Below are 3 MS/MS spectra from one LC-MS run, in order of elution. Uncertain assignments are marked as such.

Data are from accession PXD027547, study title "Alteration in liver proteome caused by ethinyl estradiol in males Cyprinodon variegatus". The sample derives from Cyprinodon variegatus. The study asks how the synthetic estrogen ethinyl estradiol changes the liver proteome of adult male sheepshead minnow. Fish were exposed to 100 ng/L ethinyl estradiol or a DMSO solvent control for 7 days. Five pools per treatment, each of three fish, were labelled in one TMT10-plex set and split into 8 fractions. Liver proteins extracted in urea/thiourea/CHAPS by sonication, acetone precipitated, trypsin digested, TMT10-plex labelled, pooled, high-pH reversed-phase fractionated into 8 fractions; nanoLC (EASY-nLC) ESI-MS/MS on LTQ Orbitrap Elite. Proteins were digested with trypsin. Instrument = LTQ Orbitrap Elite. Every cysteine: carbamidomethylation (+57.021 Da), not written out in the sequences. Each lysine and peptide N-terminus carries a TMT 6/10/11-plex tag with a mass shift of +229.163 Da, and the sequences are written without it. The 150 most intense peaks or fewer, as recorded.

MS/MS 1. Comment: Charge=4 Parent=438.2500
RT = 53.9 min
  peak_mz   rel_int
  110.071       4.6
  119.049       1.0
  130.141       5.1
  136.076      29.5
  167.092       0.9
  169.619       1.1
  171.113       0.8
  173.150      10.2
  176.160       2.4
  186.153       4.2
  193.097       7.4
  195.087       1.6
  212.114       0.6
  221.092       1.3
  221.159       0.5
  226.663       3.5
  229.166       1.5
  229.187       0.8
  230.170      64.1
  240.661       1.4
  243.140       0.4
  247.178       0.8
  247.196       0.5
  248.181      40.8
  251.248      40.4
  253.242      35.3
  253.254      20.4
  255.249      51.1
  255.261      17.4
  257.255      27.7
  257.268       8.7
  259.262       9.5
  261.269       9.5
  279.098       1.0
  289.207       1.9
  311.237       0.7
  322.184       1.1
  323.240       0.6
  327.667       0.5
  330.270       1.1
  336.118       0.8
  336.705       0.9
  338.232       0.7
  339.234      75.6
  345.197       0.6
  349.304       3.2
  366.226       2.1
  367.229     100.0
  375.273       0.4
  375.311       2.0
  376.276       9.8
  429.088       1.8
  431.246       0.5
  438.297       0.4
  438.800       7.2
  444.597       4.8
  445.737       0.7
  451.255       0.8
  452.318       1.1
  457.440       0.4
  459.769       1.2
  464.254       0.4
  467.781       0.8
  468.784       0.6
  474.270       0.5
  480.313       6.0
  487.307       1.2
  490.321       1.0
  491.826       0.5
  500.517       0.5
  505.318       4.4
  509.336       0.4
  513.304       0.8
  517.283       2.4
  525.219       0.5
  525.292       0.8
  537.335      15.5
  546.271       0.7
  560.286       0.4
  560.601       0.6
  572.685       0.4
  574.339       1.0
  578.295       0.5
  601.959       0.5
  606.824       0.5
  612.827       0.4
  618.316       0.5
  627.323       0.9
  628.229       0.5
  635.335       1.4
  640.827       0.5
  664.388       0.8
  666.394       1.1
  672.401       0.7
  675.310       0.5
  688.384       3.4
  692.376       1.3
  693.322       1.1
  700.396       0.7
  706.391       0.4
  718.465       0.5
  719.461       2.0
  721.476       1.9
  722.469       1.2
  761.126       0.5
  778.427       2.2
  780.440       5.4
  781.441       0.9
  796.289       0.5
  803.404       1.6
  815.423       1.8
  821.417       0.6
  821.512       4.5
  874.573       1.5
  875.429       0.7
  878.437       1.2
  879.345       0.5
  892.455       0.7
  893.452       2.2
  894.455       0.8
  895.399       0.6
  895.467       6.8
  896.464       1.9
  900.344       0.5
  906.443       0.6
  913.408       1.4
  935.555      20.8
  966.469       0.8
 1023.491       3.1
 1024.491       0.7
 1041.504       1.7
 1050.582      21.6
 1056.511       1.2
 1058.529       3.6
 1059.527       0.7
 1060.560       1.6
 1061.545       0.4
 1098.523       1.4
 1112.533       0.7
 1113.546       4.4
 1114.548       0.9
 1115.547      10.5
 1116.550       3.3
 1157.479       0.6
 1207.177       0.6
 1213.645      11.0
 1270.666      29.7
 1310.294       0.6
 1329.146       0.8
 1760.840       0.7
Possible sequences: no reliable match

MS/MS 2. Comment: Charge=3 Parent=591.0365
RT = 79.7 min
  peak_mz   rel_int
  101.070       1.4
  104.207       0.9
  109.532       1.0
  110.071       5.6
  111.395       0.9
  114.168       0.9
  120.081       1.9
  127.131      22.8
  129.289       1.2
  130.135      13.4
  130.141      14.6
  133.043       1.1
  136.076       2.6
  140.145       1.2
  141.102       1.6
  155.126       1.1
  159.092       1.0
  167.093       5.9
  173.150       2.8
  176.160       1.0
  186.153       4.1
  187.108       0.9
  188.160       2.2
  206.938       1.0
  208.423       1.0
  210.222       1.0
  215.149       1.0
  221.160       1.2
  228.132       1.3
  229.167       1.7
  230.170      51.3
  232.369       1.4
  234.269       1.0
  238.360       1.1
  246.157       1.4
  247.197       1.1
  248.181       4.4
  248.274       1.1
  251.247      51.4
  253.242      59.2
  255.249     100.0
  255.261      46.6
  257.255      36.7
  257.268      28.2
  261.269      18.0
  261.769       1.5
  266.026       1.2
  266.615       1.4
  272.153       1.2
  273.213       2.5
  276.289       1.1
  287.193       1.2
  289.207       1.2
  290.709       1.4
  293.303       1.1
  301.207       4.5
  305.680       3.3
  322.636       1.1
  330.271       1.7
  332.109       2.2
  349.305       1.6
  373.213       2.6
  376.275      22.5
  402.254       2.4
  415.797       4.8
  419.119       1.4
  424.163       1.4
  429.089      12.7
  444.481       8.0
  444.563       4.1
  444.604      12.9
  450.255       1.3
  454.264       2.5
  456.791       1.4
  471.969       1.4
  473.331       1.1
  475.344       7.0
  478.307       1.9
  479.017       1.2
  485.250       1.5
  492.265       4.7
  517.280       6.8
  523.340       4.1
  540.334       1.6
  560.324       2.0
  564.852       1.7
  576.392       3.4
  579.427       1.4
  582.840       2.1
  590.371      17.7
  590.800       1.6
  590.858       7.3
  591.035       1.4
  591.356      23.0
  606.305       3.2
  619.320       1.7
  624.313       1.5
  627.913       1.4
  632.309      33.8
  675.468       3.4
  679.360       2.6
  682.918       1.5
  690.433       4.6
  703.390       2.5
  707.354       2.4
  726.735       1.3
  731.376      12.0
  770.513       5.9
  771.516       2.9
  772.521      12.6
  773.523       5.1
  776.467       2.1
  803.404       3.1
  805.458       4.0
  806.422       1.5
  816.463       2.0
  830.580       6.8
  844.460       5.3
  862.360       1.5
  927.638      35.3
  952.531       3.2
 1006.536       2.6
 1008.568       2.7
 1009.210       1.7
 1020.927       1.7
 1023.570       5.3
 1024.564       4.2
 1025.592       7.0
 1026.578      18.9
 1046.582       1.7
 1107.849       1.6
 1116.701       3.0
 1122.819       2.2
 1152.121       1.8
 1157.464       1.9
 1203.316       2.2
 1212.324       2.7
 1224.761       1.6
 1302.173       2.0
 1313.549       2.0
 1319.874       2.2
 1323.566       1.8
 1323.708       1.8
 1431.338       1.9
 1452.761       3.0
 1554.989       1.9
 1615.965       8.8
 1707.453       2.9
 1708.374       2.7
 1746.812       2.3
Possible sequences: unidentified

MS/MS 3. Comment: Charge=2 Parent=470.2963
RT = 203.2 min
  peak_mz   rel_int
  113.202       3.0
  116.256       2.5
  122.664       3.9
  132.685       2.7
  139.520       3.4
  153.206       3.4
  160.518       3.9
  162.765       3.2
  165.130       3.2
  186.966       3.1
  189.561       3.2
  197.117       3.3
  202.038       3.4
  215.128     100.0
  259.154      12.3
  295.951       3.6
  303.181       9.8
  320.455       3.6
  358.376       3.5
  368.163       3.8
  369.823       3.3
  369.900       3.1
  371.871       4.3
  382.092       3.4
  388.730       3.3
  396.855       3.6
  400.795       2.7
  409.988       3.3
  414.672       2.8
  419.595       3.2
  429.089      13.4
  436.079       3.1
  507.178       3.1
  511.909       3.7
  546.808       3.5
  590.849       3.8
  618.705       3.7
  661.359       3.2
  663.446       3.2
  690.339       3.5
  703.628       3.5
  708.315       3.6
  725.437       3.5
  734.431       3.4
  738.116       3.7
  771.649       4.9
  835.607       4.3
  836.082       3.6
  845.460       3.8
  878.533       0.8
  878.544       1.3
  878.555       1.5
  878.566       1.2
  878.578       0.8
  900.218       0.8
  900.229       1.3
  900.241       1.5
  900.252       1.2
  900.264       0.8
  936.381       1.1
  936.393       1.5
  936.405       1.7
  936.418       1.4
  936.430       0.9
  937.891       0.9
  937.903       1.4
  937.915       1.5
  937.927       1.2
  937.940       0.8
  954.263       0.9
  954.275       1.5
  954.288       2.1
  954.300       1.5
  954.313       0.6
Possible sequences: no confident match